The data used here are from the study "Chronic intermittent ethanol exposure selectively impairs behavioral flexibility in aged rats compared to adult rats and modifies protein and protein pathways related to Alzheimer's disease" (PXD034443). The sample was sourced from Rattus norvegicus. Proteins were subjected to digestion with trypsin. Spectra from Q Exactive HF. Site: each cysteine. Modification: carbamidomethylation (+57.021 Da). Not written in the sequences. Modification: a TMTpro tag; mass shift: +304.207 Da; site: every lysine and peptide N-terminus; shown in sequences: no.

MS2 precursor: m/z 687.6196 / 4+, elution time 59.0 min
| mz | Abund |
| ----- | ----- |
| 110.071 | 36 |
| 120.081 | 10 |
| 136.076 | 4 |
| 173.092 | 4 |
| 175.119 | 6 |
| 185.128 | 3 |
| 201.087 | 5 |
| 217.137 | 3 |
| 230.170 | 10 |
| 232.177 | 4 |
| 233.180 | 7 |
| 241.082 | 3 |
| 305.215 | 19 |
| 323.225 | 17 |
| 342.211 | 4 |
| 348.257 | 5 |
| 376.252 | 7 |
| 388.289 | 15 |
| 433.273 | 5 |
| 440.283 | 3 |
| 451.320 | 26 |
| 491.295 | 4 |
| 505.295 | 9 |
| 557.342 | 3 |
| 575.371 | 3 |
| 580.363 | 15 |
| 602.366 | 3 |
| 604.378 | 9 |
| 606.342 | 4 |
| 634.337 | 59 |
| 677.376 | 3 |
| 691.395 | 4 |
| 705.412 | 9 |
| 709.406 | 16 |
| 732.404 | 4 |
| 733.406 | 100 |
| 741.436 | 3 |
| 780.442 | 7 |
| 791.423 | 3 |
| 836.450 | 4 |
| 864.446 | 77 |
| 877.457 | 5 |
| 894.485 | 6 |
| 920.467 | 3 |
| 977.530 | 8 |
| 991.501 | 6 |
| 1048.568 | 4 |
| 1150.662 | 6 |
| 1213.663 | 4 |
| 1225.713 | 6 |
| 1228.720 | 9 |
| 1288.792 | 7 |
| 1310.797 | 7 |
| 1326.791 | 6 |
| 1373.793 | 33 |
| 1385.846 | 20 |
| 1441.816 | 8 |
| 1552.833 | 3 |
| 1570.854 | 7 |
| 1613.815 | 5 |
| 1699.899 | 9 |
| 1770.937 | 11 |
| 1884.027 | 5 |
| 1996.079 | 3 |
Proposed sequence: AEEVMLAEEDKNAEEK (confident, 99%)
Mods: only the fixed ones
Chemical formula: C99[13C]21H198N22[15N]6O41S
Calculated mass: 2746.4517 Da
Bonds covered: 15 of 15
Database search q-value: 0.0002
Residues the ladder does not order: none
Annotated peaks:
173.092,int. AE-CO
185.128,int. LA
201.087,int. AE
305.215,intact tag
348.257,a_1
376.252,b_1
451.320,y_1
505.295,b_2
580.363,y_2
606.342,a_3
634.337,b_3
677.376,int. EDK
691.395,y_3-H2O
705.412,a_4
709.406,y_3
733.406,b_4
780.442,y_4
791.423,int. EDKN
836.450,a_5
864.446,b_5
877.457,y_5-NH3
894.485,y_5
977.530,b_6
1048.568,b_7
1326.791,y_6
1441.816,y_7
1570.854,y_8
1699.899,y_9
1770.937,y_10
1884.027,y_11